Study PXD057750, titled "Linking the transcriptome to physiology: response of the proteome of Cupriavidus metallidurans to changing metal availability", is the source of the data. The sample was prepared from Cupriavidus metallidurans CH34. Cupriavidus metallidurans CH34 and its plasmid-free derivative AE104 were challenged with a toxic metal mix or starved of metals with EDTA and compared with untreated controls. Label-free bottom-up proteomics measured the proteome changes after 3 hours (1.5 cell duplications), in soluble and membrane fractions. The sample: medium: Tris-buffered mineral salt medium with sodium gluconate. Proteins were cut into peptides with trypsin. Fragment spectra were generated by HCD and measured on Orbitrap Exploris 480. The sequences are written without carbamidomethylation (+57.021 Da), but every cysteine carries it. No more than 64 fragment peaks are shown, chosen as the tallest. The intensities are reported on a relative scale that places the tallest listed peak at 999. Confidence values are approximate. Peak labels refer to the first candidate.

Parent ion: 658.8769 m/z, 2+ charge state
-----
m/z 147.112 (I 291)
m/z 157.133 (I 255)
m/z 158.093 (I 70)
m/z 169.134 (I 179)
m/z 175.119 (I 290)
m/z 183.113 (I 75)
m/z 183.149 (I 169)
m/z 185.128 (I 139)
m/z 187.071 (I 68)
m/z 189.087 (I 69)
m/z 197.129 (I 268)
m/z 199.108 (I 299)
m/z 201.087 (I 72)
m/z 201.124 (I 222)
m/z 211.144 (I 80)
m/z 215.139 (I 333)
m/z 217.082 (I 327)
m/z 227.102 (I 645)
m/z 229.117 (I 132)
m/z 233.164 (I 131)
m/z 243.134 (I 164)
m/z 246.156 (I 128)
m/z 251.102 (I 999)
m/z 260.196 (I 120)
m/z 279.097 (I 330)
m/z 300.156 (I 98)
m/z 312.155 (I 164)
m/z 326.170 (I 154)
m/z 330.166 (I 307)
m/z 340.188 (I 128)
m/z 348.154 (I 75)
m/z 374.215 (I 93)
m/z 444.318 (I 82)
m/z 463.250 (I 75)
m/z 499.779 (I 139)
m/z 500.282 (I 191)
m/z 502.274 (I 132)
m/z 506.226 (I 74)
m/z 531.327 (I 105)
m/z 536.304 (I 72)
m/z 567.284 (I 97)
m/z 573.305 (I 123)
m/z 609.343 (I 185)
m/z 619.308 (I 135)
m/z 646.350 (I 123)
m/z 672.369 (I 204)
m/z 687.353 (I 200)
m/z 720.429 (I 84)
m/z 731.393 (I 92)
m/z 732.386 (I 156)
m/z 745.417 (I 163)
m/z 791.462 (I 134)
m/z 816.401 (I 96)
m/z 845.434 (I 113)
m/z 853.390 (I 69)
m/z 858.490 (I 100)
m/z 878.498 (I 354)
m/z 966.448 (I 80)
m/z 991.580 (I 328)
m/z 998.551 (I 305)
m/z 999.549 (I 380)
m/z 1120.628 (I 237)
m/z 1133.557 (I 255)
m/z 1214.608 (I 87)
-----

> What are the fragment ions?
- y1 +K, 147.112
- y2 +I, 260.196
- y4 +AL, 444.318
- y6 +FE, 720.429
- y7 +A, 791.462
- y8 +S, 878.498
- y9 +L, 991.580
- y10 +E, 1120.628
- y11 2+ +P, 609.343
- b2 +VP, 197.129
- b3 +E, 326.170
- a2, 169.134
- int. ELS-H2O, 312.155
- int. ELS, 330.166
- int. PEL, 340.188
- int. AFE, 348.154

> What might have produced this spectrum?
VPELSAFEALIK
Probability correct: 99%

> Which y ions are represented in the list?
y1, y2, y4, y6, y7, y8, y9, y10 and y11.

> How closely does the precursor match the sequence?
The calculated value is m/z 658.8767, and the resulting error is +0.4 ppm.